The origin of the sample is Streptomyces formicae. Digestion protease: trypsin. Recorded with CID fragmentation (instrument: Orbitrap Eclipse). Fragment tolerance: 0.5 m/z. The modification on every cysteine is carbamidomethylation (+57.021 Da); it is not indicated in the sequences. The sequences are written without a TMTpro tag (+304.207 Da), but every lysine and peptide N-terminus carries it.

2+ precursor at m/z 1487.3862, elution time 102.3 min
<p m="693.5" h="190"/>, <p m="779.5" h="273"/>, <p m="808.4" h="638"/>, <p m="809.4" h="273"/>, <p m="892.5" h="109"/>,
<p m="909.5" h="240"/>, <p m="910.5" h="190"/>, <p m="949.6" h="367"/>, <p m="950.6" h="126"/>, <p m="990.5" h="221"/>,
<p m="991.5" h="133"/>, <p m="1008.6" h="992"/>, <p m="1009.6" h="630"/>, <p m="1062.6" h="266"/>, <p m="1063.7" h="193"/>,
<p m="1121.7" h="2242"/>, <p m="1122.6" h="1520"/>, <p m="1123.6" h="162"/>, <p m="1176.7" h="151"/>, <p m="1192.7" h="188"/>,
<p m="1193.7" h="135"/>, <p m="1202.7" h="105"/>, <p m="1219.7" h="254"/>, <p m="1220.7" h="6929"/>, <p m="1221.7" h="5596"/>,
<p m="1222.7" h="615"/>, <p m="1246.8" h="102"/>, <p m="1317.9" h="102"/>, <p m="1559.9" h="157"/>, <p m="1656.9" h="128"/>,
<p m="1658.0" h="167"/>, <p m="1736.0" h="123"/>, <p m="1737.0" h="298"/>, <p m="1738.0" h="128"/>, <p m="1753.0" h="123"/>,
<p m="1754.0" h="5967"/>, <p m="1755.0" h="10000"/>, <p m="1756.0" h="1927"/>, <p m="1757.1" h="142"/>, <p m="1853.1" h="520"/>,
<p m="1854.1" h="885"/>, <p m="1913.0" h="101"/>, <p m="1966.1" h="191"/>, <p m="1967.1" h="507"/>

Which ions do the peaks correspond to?
693.5 = b_4 | 779.5 = y_5 | 808.4 = b_5 | 809.4 = b_5 isotope | 909.5 = b_6 | 949.6 = y_7 | 950.6 = y_7 isotope | 990.5 = b_7-H2O | 991.5 = b_7-H2O isotope | 1008.6 = b_7 | 1009.6 = b_7 isotope | 1062.6 = y_8 | 1063.7 = y_8 isotope | 1121.7 = b_8 | 1122.6 = b_8 isotope | 1202.7 = b_9-H2O | 1220.7 = b_9 | 1221.7 = b_9 isotope | 1246.8 = y_10 | 1737.0 = y_15-NH3 | 1738.0 = y_15-NH3 isotope | 1754.0 = y_15 | 1853.1 = y_16

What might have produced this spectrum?
GALFDTVIVPPNQAAILGIGATVK, probability 99%